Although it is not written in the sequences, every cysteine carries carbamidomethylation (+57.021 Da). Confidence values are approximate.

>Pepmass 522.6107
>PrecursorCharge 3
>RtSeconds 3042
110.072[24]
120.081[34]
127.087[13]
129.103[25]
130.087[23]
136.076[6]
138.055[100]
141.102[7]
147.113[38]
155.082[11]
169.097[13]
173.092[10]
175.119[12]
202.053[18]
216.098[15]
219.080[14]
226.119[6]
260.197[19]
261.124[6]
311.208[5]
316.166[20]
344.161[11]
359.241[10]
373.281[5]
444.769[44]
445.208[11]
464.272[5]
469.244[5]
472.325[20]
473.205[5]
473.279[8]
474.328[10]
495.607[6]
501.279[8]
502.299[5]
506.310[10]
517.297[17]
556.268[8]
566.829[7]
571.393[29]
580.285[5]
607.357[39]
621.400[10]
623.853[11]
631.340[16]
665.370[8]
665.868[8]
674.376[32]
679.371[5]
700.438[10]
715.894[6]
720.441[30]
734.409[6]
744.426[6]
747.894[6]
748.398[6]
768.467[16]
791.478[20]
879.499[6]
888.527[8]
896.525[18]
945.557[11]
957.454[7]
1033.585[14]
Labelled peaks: y1 at 147.113, y2 at 260.197, y3 at 373.281, y4 at 474.328, y5 at 621.400, y6 at 768.467, y7 at 896.525, y8 at 1033.585, y8++ at 517.297, y9++ at 566.829, y10++ at 623.853, y11++ at 674.376, y12++ at 747.894, b2 at 219.080, y1-H2O at 129.103, y1-NH3 at 130.087, y7-NH3 at 879.499, y11-H2O++ at 665.370, y11-NH3++ at 665.868, y12-CH4SO++ at 715.894, b2-CH4SO at 155.082, b5-CH4SO at 469.244, precursor-CH4SO+++ at 501.279, imm H at 110.072, imm F at 120.081, y12++ isotope at 748.398
Rank 1: AM(+15.99)TNVHQFFTLLK (prob. 0.99)
Modified residues: oxidation on M2 | Formula: C72H112N18O19S | Theoretical neutral mass: 1564.8072 Da | Cleavages seen: 12 of 12 | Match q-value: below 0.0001 | Protein match: Hemin-degrading factor (GPY51_01925, A0A6L9JJ53) | Location: 192-204 | Neutral mass: 1564.810 Da | Order taken from the database: none

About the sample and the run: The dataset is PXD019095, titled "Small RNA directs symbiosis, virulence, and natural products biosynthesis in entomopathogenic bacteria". The sample was taken from Photorhabdus laumondii. Proteolysis: trypsin. For these measurements the instrument was Q Exactive.